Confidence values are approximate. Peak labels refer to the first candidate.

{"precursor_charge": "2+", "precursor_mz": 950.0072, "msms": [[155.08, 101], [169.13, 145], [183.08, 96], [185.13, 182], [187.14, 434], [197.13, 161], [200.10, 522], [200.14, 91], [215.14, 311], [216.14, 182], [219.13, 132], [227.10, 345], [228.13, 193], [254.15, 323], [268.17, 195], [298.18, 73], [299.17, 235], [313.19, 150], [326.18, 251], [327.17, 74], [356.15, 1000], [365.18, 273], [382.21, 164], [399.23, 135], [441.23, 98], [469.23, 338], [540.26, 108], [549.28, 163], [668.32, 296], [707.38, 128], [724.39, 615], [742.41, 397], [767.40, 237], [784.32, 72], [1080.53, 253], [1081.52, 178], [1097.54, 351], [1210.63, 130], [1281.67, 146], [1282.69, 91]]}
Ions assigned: 219.13 y2 | 742.41 b7 | 1097.54 b10 | 549.28 b10^2+ | 1210.63 b11 | 1281.67 b12 | 326.18 b3-H2O | 327.17 b3-NH3 | 724.39 b7-H2O | 298.18 int PVT | 299.17 int AQV | 313.19 int SKP | 356.15 int PEE | 399.23 int PVTT | 469.23 int PEEI | 540.26 int PEEIA | 668.32 int PEEIAQ
Suggested sequence: QSKPVTTPEEIAQVATIS
Estimated confidence: 0.90
Modifications: none; Formula: C82H139N21O30; Calculated monoisotopic mass: 1897.9997 Da; Cleavages seen: 5 of 17; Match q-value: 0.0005; From protein: 60 kDa heat shock protein, mitochondrial (Hspd1, P63038); Residues: 158-175; Neutral mass: 1898.000 Da; Specificity: one end was not made by the enzyme; Order not fixed by the main ion series: Q1-T7, P8-E10, Q13-T16, I17-S18

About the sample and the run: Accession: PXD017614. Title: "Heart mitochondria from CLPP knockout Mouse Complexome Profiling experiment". The sample was taken from Mus musculus. The sample: material: heart mitochondria; extract: digitonin, BN-PAGE gel slices. Protease for the digest: trypsin. The spectra were recorded on Q Exactive. Fragment peaks have been charge-reduced to 1+ wherever their charge could be determined.